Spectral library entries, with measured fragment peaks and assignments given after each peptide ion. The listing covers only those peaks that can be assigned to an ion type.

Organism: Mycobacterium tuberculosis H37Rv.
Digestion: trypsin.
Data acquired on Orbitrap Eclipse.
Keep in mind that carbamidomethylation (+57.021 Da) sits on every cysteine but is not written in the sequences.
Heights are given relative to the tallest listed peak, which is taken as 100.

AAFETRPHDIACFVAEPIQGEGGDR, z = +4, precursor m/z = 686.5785
120.080 29 Imm-F
175.118 35 y1
339.204 16 internal PIQ
404.190 29 y4
464.727 28 y9++
569.790 24 b10++
590.253 84 y6
605.308 35 b11++
701.284 25 y7-NH3
718.314 91 y7
758.855 100 b13++
808.390 73 b14++
831.398 30 y8
843.912 57 b15++
891.418 62 y24+++
908.432 54 b16++
928.455 81 y9
1209.592 17 b11
P(correct): 0.99